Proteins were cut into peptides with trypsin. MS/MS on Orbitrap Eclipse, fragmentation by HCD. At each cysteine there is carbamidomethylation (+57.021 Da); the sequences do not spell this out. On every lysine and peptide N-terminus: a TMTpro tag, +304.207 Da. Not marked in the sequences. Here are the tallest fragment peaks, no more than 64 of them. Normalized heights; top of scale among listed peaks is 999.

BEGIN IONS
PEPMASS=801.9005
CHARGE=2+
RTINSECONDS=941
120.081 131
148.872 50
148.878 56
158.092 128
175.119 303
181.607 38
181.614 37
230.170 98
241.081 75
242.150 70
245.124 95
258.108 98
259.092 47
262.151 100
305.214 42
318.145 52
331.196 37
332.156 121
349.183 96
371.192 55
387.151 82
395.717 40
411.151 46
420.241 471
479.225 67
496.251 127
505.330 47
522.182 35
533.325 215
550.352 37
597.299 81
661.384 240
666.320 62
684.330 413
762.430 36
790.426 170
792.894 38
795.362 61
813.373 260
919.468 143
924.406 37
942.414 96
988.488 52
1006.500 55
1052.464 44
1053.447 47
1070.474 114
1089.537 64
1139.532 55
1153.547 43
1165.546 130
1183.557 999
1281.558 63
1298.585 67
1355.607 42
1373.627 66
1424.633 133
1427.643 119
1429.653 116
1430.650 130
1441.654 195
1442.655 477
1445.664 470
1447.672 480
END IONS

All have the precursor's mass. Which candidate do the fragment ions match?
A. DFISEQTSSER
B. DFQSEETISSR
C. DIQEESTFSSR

Option C. In terms of matched b and y ions, the counts are 3 for A, 5 for B and 16 for C.

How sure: 99%
Identified fragments: 120.081 -> immonium F; 158.092 -> y1-NH3; 175.119 -> y1; 241.081 -> internal-EE-H2O; 242.150 -> internal-IQ; 245.124 -> y2-NH3; 258.108 -> internal-QE; 259.092 -> internal-EE; 262.151 -> y2; 305.214 -> whole tag; 332.156 -> y3-NH3; 349.183 -> y3; 371.192 -> internal-IQE; 387.151 -> internal-QEE; 420.241 -> b1; 479.225 -> y4-NH3; 496.251 -> y4; 505.330 -> a2; 533.325 -> b2; 597.299 -> y5; 661.384 -> b3; 666.320 -> y6-H2O; 684.330 -> y6; 762.430 -> a4; 790.426 -> b4; 792.894 -> prec-H2O^2+; 795.362 -> y7-H2O; 813.373 -> y7; 919.468 -> b5; 924.406 -> y8-H2O; 942.414 -> y8; 988.488 -> b6-H2O; 1006.500 -> b6; 1052.464 -> y9-H2O; 1053.447 -> y9-NH3; 1070.474 -> y9; 1089.537 -> b7-H2O; 1165.546 -> y10-H2O; 1183.557 -> y10